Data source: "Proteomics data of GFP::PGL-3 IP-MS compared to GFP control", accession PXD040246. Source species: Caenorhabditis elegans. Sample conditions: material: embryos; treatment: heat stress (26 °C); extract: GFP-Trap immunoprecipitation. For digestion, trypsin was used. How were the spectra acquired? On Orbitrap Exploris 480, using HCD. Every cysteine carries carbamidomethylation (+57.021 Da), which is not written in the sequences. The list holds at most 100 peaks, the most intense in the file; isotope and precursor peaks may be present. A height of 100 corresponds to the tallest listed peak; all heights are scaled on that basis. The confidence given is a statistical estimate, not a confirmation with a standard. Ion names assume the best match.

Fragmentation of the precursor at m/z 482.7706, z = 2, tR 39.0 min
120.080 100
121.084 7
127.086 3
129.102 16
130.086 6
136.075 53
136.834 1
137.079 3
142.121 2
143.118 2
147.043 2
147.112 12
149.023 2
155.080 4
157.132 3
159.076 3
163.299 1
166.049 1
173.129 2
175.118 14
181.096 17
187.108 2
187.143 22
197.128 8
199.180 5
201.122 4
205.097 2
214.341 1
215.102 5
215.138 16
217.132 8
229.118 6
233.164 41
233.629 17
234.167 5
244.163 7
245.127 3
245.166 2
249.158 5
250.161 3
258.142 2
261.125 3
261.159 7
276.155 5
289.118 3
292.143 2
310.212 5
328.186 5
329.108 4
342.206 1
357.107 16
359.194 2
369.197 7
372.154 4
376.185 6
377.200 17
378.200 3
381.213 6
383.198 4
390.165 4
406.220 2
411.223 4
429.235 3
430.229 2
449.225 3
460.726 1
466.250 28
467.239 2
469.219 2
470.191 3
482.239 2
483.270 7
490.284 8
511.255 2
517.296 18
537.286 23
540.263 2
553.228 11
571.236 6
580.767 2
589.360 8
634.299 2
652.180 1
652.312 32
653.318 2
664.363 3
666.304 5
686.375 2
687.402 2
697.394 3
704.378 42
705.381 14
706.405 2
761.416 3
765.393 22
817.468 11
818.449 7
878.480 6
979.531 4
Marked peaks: 147.112 y1+, 276.155 y2+, 377.200 y3+, 490.284 y4+, 589.360 y5+, 704.378 y6+, 817.468 y7+, 261.159 b2+, 376.185 b3+, 129.102 y1-H2O+, 130.086 y1-NH3+, 258.142 y2-H2O+, 359.194 y3-H2O+, 686.375 y6-H2O+, 233.164 a2+, 328.186 internal LDV, 429.235 internal DVIT, 120.080 imm. F, 121.084 imm. F isotope, 234.167 a2+ isotope, 378.200 y3+ isotope, 705.381 y6+ isotope
Suggested sequence: FLDVITEK
Certainty: firm
Modifications: none; Theoretical neutral mass: 963.5277 Da; Intensity explained: 39%; Species: Caenorhabditis elegans